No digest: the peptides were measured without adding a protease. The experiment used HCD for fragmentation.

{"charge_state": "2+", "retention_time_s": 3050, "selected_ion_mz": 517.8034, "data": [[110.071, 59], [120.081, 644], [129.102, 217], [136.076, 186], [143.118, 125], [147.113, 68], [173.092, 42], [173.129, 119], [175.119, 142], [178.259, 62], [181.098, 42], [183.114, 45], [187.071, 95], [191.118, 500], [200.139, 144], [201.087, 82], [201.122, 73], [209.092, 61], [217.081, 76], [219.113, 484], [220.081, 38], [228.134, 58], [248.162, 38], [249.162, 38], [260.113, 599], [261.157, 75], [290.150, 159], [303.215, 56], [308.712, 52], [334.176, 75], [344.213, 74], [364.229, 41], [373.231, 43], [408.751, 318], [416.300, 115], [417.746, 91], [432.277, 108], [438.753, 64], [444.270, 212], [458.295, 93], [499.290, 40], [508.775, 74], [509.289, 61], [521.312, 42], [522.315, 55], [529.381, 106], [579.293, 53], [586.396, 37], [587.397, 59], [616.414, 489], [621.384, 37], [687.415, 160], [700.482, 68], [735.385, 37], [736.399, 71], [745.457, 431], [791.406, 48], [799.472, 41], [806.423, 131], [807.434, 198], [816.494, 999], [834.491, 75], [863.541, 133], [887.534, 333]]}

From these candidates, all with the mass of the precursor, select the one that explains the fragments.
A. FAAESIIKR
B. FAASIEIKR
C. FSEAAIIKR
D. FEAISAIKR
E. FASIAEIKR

A, peptide FAAESIIKR. Tally of matched b and y ions: 14 for A, 11 for B, 6 for C, 5 for D and 8 for E.

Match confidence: almost certain
Assigned peaks: 175.119 [y1]; 303.215 [y2]; 416.300 [y3]; 529.381 [y4]; 616.414 [y5]; 308.712 [y5^2]; 745.457 [y6]; 373.231 [y6^2]; 816.494 [y7]; 408.751 [y7^2]; 887.534 [y8]; 444.270 [y8^2]; 219.113 [b2]; 290.150 [b3]; 364.229 [y6-H2O^2]; 799.472 [y7-NH3]; 191.118 [a2]; 509.289 [p-NH3^2]; 173.092 [int. AE-CO]; 173.129 [int. SI-CO]; 183.114 [int. SI-H2O]; 201.087 [int. AE]; 201.122 [int. SI]; 217.081 [int. ES]; 120.081 [immonium F]